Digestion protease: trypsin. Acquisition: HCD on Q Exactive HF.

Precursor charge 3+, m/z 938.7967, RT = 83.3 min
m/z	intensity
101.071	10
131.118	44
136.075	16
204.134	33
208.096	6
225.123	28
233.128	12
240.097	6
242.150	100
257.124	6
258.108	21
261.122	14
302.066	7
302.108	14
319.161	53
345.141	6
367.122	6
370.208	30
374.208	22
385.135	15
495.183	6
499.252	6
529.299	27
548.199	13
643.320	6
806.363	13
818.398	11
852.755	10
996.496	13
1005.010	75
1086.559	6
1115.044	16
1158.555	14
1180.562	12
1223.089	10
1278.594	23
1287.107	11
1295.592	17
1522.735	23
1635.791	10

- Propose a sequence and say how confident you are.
  LQQESGYPYIINIDTANHNNPIN(deam)GK 98%

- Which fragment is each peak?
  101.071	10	imm Q
131.118	44	?
136.075	16	imm Y
204.134	33	y2
208.096	6	?
225.123	28	b2-NH3
233.128	12	YP-CO internal
240.097	6	QE-H2O internal
242.150	100	b2
257.124	6	QQ internal
258.108	21	QE internal
261.122	14	YP internal
302.066	7	?
302.108	14	?
319.161	53	y3
345.141	6	QES internal
367.122	6	?
370.208	30	b3
374.208	22	PYI internal
385.135	15	?
495.183	6	?
499.252	6	b4
529.299	27	y5
548.199	13	?
643.320	6	?
806.363	13	b7
818.398	11	y15 2+
852.755	10	?
996.496	13	y18-NH3 2+
1005.010	75	y18 2+
1086.559	6	y19 2+
1115.044	16	y20 2+
1158.555	14	y21 2+
1180.562	12	y11
1223.089	10	y22 2+
1278.594	23	y12-NH3
1287.107	11	y23 2+
1295.592	17	y12
1522.735	23	y14
1635.791	10	y15

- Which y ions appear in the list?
  y2, y3, y5, y11, y12, y14, y15, y18, y19, y20, y21, y22 and y23.